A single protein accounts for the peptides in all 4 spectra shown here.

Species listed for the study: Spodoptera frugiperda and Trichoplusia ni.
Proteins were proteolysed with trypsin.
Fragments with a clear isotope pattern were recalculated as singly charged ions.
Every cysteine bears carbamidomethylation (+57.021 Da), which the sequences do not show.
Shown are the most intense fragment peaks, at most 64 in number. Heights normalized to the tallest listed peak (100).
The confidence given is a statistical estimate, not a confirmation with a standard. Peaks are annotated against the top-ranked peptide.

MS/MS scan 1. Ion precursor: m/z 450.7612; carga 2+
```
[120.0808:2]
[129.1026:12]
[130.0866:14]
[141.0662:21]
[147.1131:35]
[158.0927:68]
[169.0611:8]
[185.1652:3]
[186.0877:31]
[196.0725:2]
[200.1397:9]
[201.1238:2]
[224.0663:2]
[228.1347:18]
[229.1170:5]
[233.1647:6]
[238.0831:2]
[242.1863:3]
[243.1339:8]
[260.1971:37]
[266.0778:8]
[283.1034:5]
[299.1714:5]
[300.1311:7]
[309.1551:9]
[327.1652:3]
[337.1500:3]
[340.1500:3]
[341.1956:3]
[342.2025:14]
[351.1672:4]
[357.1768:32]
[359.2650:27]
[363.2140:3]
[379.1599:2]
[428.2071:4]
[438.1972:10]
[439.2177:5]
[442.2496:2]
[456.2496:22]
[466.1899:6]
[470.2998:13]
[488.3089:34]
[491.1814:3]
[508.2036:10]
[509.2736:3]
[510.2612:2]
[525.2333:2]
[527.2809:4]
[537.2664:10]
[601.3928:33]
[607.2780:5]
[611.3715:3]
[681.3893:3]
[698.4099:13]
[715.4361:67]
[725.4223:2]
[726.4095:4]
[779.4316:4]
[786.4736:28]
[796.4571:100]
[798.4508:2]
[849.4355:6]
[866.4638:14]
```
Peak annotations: {"y1-H2O": 129.1026, "y1-NH3": 130.0866, "y1": 147.1131, "a2": 158.0927, "b2-NH3": 169.0611, "b2": 186.0877, "NI-CO internal": 200.1397, "EV-CO internal": 201.1238, "NI internal": 228.1347, "EV internal": 229.1170, "y2-H2O": 242.1863, "IE internal": 243.1339, "y2": 260.1971, "b3-NH3": 283.1034, "ANI internal": 299.1714, "b3": 300.1311, "IEV internal": 342.2025, "NIE internal": 357.1768, "y3": 359.2650, "precursor-NH3++": 442.2496, "NIEV internal": 456.2496, "y4-H2O": 470.2998, "y4": 488.3089, "b5-NH3": 525.2333, "y5": 601.3928, "y6-NH3": 698.4099, "y6": 715.4361, "y7": 786.4736}
Rank 1: NANIEVIK
Confidence: secure
Could also be: -

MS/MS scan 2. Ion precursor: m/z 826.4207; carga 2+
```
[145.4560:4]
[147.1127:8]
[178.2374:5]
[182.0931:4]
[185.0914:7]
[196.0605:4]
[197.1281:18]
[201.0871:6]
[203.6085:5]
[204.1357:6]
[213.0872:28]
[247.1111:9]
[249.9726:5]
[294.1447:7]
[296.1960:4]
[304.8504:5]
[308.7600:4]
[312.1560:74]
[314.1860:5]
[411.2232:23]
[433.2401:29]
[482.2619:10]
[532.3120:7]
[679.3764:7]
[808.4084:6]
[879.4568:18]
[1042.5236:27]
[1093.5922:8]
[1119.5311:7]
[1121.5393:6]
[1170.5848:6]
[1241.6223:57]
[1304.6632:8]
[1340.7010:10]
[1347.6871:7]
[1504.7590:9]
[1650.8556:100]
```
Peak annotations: {"y1": 147.1127, "a2": 185.0914, "PV internal": 197.1281, "AE internal": 201.0871, "y2": 204.1357, "b2": 213.0872, "b3-H2O": 294.1447, "PVV internal": 296.1960, "b3": 312.1560, "b4": 411.2232, "y4": 433.2401, "b5": 482.2619, "y5": 532.3120, "y6": 679.3764, "y7": 808.4084, "y8": 879.4568, "y9": 1042.5236, "y10": 1170.5848, "y11": 1241.6223, "y12": 1340.7010}
Rank 1: DPVVAQYAEFVTQGK
Confidence: secure
Could also be: -

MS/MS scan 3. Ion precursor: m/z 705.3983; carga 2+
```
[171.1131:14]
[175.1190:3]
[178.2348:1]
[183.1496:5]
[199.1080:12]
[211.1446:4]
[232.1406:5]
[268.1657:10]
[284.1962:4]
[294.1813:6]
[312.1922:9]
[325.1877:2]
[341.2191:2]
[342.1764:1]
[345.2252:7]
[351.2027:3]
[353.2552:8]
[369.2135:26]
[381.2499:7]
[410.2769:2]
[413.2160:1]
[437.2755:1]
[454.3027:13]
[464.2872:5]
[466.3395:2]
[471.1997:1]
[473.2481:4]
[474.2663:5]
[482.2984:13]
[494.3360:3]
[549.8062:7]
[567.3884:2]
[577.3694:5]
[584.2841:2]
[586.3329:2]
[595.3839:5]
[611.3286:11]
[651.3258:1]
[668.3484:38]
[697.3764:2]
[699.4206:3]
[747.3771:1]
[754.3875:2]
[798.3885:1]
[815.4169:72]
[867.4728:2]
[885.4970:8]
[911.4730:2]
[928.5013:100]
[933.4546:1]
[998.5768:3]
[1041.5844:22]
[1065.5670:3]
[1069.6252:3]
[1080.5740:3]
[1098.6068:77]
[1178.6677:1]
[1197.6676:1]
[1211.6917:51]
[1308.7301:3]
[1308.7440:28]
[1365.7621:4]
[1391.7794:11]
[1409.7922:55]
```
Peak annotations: {"a2": 171.1131, "y1": 175.1190, "PL-CO internal": 183.1496, "b2": 199.1080, "PL internal": 211.1446, "y2": 232.1406, "PLG internal": 268.1657, "a3": 284.1962, "b3-H2O": 294.1813, "b3": 312.1922, "a4": 341.2191, "y3": 345.2252, "b4-H2O": 351.2027, "b4": 369.2135, "PLGI internal": 381.2499, "a5": 454.3027, "b5-H2O": 464.2872, "FGHE internal": 471.1997, "y4": 474.2663, "b5": 482.2984, "PLGIL internal": 494.3360, "y10++": 549.8062, "a6": 567.3884, "b6-H2O": 577.3694, "b6": 595.3839, "y5": 611.3286, "y6-NH3": 651.3258, "y6": 668.3484, "y7-NH3": 798.3885, "y7": 815.4169, "y8-NH3": 911.4730, "y8": 928.5013, "y9": 1041.5844, "b10": 1065.5670, "y10": 1098.6068, "b11": 1178.6677, "y11": 1211.6917, "y12": 1308.7440, "precursor": 1409.7922}
Rank 1: TPLGILFGHEIGR
Confidence: secure
Could also be: -

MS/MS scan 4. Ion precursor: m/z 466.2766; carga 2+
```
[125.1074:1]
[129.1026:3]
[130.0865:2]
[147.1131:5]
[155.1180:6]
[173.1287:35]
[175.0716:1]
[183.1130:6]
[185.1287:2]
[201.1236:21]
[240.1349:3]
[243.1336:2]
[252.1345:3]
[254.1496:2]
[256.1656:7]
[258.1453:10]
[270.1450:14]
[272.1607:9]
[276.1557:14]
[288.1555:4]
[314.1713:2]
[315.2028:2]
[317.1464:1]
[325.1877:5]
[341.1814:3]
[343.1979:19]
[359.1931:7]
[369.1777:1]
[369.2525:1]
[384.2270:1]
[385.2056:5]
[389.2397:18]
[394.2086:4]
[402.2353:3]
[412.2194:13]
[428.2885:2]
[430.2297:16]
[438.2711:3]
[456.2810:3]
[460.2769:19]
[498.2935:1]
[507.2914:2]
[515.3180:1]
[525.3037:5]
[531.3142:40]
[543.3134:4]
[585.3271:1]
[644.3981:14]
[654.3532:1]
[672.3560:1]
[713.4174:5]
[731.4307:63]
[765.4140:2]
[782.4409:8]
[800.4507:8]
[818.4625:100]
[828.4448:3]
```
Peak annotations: {"y1-H2O": 129.1026, "y1-NH3": 130.0865, "y1": 147.1131, "a2": 173.1287, "SS internal": 175.0716, "b2-H2O": 183.1130, "IA internal": 185.1287, "b2": 201.1236, "IE internal": 243.1336, "SIA-H2O internal": 254.1496, "IAA internal": 256.1656, "y2-H2O": 258.1453, "b3-H2O": 270.1450, "SIA internal": 272.1607, "y2": 276.1557, "b3": 288.1555, "AIE internal": 314.1713, "SIAA internal": 343.1979, "SSIA internal": 359.1931, "IAAI internal": 369.2525, "AAIE internal": 385.2056, "y3": 389.2397, "y4": 460.2769, "a6": 515.3180, "b6-H2O": 525.3037, "y5": 531.3142, "b6": 543.3134, "y6": 644.3981, "y7-H2O": 713.4174, "y7": 731.4307, "y8-H2O": 800.4507, "y8": 818.4625}
Rank 1: ISSIAAIEK
Confidence: secure
Could also be: -

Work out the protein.
Apoptosis-inducing factor 3-like isoform X1 (LOC113503050, A0A7E5WIY0, Trichoplusia ni).

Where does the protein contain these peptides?
ISSIAAIEK (246-254), NANIEVIK (265-272), TPLGILFGHEIGR (375-387), DPVVAQYAEFVTQGK (573-587).

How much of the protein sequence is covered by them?
45 of 610 residues (7%).